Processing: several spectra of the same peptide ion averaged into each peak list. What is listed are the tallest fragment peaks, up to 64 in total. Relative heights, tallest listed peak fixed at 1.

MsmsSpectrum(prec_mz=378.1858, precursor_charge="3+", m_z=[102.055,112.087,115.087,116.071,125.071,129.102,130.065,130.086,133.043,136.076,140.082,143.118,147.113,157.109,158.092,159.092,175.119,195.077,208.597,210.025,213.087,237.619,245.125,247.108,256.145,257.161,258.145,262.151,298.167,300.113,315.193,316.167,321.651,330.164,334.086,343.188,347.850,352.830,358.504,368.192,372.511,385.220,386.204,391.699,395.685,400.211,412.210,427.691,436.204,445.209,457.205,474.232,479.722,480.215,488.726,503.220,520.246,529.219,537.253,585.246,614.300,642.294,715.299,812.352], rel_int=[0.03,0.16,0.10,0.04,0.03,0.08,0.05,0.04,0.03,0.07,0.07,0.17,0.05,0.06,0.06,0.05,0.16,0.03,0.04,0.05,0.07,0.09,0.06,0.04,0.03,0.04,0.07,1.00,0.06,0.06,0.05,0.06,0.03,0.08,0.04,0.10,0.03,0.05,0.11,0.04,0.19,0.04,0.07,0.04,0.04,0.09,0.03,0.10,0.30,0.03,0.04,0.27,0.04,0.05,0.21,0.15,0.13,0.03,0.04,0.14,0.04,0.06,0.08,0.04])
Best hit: RWC(cam)RPDSR
Probability correct: 0.99
PTMs: carbamidomethylation on C3
Theoretical neutral mass: 1131.5356 Da
Matched intensity: 61%
Bond coverage: 6 of 7
Protein: Keratin-associated protein 1-5 (KRTAP1-5, Q9BYS1)
Annotation: imm(R-NH3) (112.087), imm(C(cam)) (133.043), y_1-H2O (157.109), y_1-NH3 (158.092), imm(W) (159.092), y_1 (175.119), internal-PD (213.087), y_4++ (237.619), y_2-NH3 (245.125), y_2 (262.151), a_2 (315.193), b_4-NH3++ (321.651), b_4++ (330.164), b_2 (343.188), precursor-NH3+++ (372.511), y_6++ (395.685), b_6-NH3++ (427.691), b_6++ (436.204), y_4-NH3 (457.205), y_4 (474.232), b_7++ (479.722), y_7-NH3++ (480.215), y_7++ (488.726), b_3 (503.220), internal-C(cam)RPD (529.219), b_4-NH3 (642.294)

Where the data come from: The sample analysed here came from Homo sapiens. Ions fragmented via HCD.